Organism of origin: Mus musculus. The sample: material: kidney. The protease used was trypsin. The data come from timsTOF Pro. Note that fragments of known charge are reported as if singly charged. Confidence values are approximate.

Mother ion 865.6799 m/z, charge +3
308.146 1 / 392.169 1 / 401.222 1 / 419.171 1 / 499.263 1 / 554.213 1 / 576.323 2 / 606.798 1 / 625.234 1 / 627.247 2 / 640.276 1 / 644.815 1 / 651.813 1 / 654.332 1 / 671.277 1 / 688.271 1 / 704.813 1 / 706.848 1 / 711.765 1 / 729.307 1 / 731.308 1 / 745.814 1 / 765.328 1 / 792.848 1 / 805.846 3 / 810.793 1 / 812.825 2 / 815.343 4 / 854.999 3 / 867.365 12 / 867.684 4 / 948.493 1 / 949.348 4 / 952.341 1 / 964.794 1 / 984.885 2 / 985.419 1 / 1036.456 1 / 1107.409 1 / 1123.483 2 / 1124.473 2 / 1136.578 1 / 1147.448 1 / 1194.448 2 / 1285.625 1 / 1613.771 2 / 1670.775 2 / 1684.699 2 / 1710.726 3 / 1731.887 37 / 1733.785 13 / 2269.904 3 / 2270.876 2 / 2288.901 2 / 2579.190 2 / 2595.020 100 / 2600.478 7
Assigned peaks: 688.271 = y5, 949.348 = y7, 1107.409 = y9, 554.213 = y9(2+), 1194.448 = y10, 984.885 = y16(2+), 627.247 = b4, 1036.456 = b7, 1123.483 = b8, 2288.901 = b18, 2270.876 = b18-H2O, 2595.020 = parent
Suggested sequence: YYHYYFVSYDSSATC[+57.0215]DQ[+0.9840]HC[+57.0215]K
Assignment confidence: moderate
Precursor neutral mass: 2594.018 Da